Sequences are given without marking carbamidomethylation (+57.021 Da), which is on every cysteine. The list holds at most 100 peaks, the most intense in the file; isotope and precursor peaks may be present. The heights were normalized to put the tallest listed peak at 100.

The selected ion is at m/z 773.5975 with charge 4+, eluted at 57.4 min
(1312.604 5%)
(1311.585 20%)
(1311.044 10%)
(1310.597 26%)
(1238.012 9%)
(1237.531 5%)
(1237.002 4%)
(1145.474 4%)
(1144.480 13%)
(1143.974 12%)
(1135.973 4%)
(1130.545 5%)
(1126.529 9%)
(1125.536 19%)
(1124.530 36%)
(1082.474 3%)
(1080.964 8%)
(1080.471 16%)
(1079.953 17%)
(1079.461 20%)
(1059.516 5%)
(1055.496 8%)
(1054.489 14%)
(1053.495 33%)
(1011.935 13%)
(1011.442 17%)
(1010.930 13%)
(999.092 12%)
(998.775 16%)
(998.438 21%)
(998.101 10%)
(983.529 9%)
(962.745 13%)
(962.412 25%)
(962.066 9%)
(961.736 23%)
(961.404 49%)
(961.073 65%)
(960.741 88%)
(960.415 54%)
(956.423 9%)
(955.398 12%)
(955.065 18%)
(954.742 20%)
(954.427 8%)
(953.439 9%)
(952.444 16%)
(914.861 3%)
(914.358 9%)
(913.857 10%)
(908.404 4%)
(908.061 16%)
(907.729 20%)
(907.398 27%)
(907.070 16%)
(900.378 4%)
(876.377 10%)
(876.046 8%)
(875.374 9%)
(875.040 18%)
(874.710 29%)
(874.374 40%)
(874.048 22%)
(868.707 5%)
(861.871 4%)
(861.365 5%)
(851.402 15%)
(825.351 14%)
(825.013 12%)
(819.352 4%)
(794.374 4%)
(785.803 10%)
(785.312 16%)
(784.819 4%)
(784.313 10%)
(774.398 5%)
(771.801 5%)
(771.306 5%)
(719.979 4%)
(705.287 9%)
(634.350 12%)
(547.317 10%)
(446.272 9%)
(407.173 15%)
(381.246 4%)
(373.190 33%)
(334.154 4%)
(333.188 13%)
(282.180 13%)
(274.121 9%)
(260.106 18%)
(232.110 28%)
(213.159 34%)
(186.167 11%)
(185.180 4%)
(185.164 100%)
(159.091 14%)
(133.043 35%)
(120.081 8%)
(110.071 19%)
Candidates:
  VLCVFWEHGQNGCGHWATTGCSTIGTR (firm)
Formula: C132H195N41O40S3
Calculated monoisotopic mass: 3090.3647 Da
Precursor error: -1.2 ppm
Intensity explained: 65%
Species: Homo sapiens
Stretches of unproven order: G9-N11, G12-H15, G25-R27
Ion assignments: 185.164 -> a2+; 960.741 -> y25+++ M+1; 961.073 -> y25+++ M+2; 960.415 -> y25+++; 961.404 -> y25+++ M+3; 1124.530 -> y11+; 133.043 -> imm. C(cam); 213.159 -> b2+; 373.190 -> b3+; 1053.495 -> y10+; 232.110 -> internal CV-CO; 907.398 -> y24+++ M+1; 1310.597 -> y12+; 874.048 -> y23+++; 998.438 -> y26+++ M+1; 1079.461 -> y20++; 907.729 -> y24+++ M+2; 1125.536 -> y11+ M+1; 110.071 -> imm. H; 260.106 -> internal CV; 907.070 -> y24+++; 908.061 -> y24+++ M+3; 998.775 -> y26+++ M+2; 952.444 -> y9+; 851.402 -> y8+; 407.173 -> internal CVF; 825.351 -> y22+++ M+1; 159.091 -> imm. W; 1010.930 -> y19++; 333.188 -> y3+; 1144.480 -> y21++ M+1; 825.013 -> y22+++; 1143.974 -> y21++; 634.350 -> y6+; 186.167 -> a2+ M+1; 547.317 -> y5+; 998.101 -> y26+++; 446.272 -> y4+; 953.439 -> y9+ M+1; 274.121 -> internal LC; 120.081 -> imm. F; 861.365 -> y16++; 334.154 -> internal FW; 1237.002 -> y22++; 719.979 -> y20+++; 861.871 -> y16++ M+1; 794.374 -> y7+

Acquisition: Taxonomy: Homo sapiens. The sample: extract: diGly (K-epsilon-GG) ubiquitin remnant enrichment; method: triplex SILAC (light/medium/heavy), basic reversed-phase fractionation, Q Exactive; silac mix: light lenalidomide 1 uM, medium lenalidomide 0.1 uM, heavy DMSO; fraction: 7. Digestion protease: trypsin. Peptide fragmentation: HCD.